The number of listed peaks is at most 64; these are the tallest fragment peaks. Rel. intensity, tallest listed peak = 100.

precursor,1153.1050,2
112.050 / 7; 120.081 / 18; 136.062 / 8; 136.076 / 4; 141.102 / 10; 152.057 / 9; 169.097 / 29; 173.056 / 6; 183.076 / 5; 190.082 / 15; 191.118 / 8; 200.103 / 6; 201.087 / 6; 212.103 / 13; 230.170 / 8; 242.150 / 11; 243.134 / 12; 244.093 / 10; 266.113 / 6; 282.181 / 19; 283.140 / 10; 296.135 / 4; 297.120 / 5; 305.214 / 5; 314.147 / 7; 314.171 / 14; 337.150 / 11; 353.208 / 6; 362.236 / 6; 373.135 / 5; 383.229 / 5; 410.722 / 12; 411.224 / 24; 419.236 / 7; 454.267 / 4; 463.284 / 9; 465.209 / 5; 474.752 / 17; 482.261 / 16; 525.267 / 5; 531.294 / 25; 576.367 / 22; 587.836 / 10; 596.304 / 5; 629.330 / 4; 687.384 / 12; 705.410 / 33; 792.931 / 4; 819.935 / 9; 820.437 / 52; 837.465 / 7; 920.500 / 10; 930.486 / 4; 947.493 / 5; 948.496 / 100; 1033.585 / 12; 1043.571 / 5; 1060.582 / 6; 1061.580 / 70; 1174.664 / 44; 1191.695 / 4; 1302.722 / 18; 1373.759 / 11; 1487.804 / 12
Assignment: (+304.21)-GTLEDQIIQANPALEAFGN [secure]
Monoisotopic mass: 2304.1922 Da; Precursor error: +1.4 ppm; Share of listed intensity explained: 76%; Bonds covered: 13 of 18; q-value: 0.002; Order not fixed by the main ion series: P12-A16, G18-N19
Assigned peaks:
120.081 imm. F
141.102 int(PA-CO)
169.097 int(PA)
173.056 y2-NH3
183.076 int(EA-H2O)
190.082 y2
200.103 int(QA)
201.087 int(EA)
212.103 int(NP)
242.150 int(QI)
243.134 int(LE)
244.093 int(DQ)
282.181 int(PAL)
283.140 int(ANP)
305.214 whole tag
314.147 int(QAN)
314.171 int(ALE)
337.150 y3
362.236 b1
373.135 int(EDQ)
411.224 int(PALE)
463.284 b2
482.261 int(PALEA)
576.367 b3
629.330 int(PALEAF)
705.410 b4
820.437 b5
920.500 a6
930.486 b6-H2O
948.496 b6
1033.585 a7
1043.571 b7-H2O
1061.580 b7
1174.664 b8
1302.722 b9
1373.759 b10
1487.804 b11

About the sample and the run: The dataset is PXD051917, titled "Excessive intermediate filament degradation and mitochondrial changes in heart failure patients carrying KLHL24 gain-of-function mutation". Species sampled: Homo sapiens. Digestion protease: trypsin. Acquisition details: instrument Orbitrap Exploris 480, fragmentation HCD.